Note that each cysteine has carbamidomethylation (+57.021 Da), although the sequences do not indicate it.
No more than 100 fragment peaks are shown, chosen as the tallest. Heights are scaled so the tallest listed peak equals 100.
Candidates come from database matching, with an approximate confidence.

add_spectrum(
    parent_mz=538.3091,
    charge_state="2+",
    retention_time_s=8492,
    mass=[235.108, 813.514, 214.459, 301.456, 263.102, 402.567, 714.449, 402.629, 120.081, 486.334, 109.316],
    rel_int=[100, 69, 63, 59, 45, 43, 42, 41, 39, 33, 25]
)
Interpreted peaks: 120.081 [Imm-F], 235.108 [a2], 263.102 [b2], 486.334 [y4], 714.449 [y6], 813.514 [y7]
Sequences that fit:
1. DFVDLVLVR (very likely, 90%)
Mods: none; Chemical formula: C50H82N12O14; Share of listed intensity explained: 59%; Source protein: StAR-related lipid transfer protein 5 (STARD5, A0A8D1BUF6); Residues: 115-123; Species: Sus scrofa; Observed mass: 1074.604 Da; Residues the ladder does not order: D1-F2, D4-L5, V6-R9

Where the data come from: This one is from Sus scrofa domesticus. Digested with trypsin. For these measurements the instrument was Q Exactive HF and fragmentation was done by HCD.